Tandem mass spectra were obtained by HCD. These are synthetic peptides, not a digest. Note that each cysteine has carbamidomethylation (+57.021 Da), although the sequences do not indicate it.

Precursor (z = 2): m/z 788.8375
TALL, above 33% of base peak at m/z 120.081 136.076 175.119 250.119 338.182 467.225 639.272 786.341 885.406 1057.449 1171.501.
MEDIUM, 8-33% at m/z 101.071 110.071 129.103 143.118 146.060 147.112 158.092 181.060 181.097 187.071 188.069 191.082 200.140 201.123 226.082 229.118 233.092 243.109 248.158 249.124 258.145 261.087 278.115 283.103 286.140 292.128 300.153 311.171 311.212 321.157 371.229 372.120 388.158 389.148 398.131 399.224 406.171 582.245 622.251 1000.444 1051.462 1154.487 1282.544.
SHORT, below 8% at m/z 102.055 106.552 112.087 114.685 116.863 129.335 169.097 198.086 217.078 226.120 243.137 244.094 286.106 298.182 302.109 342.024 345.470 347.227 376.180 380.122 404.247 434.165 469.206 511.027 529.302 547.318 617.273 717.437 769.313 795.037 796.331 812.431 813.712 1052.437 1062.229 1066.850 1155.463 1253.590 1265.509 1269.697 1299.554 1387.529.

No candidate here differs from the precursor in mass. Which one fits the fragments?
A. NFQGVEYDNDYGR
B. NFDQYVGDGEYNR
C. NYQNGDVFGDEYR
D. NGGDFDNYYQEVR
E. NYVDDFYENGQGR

Answer: C
Matches among the b and y ions: 1 for A, 1 for B, 13 for C, 2 for D and 3 for E.

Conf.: 0.99
Assigned peaks: imm Q = 101.071, imm E = 102.055, imm R-NH3 = 112.087, imm F = 120.081, imm Y = 136.076, y1-NH3 = 158.092, y1 = 175.119, internal QN = 243.109, a2 = 250.119, b2-NH3 = 261.087, b2 = 278.115, internal YQ = 292.128, y2-NH3 = 321.157, y2 = 338.182, b3-H2O = 388.158, b3-NH3 = 389.148, b3 = 406.171, y3 = 467.225, y4 = 582.245, y5-NH3 = 622.251, y5 = 639.272, y6-NH3 = 769.313, y6 = 786.341, y7 = 885.406, y8 = 1000.444, y9 = 1057.449, y10-NH3 = 1154.487, y10 = 1171.501, y11-NH3 = 1282.544, y11 = 1299.554